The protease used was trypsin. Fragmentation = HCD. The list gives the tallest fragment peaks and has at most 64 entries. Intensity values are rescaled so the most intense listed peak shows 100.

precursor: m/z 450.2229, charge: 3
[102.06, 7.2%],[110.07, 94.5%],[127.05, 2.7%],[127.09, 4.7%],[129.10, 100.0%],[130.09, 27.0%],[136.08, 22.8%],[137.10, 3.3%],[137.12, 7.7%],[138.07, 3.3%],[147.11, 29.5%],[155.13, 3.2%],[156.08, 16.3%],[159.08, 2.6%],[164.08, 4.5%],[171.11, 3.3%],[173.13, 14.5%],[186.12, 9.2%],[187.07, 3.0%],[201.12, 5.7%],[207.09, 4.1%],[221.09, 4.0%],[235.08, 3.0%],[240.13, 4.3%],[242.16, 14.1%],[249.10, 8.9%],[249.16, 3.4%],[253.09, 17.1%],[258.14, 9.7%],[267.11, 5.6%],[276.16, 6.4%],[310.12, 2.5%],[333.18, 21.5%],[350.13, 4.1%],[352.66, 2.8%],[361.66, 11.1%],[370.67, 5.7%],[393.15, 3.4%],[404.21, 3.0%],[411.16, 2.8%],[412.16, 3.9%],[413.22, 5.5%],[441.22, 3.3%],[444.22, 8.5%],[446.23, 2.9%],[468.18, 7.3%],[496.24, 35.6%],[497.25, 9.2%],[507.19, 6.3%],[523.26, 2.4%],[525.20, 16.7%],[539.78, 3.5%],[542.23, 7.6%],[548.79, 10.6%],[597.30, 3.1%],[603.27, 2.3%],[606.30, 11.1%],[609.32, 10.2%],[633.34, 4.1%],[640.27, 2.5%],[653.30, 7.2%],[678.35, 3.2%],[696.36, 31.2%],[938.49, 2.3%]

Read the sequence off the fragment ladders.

Charge 3+ and m/z 450.2229 put the neutral mass of the precursor at 1347.647 Da.

y ladder, starting at 19.018 for water plus a proton, read from the C-terminus:
y1 147.11: +128.09 = K
y2 276.16: +129.05 = E
y3 333.18: +57.02 = G
y4 496.24: +163.06 = Y
y5 609.32: +113.08 = L/I
y6 696.36: +87.04 = S
y(n) 938.49: +242.13 = a gap consistent with E + L/I, or K + N
Spacing between the final y ion and MH+: 410.16 = residues not identified by this step

b series, N-terminal residue first, counted from a proton (1.007):
b2 253.09: +252.08 = a gap consistent with D + H
b3 310.12: +57.03 = G
b4 411.16: +101.04 = T
b5 468.18: +57.02 = G
b6 525.20: +57.02 = G
b7 653.30: +128.10 = K

Sequence with mass gaps: [252.08]GTGGKSLYGEK. Read L as L or I.

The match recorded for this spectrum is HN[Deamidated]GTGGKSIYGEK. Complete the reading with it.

The gap of 252.08 is HN[Deamidated], calculated 252.086.
Calculated mass 1347.642 Da; observed 1347.647 Da.

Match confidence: near certain
Peaks accounted for: 102.06 imm E, 110.07 imm H, 127.05 b2^2+, 129.10 y1-H2O, 130.09 y1-NH3, 136.08 imm Y, 147.11 y1, 159.08 GT internal, 173.13 SI-CO internal, 186.12 GK internal, 187.07 GE internal, 201.12 SI internal, 221.09 YG internal, 235.08 b2-H2O, 253.09 b2, 258.14 y2-H2O, 276.16 y2, 310.12 b3, 333.18 y3, 350.13 YGE internal, 361.66 b8-H2O^2+, 370.67 b8^2+, 393.15 b4-H2O, 404.21 y7-NH3^2+, 411.16 b4, 444.22 p-H2O^3+, 468.18 b5, 496.24 y4, 507.19 b6-H2O, 525.20 b6, 539.78 y11-H2O^2+, 548.79 y11^2+, 597.30 y12-H2O^2+, 606.30 y12^2+, 609.32 y5, 653.30 b7, 678.35 y6-H2O, 696.36 y6, 938.49 y9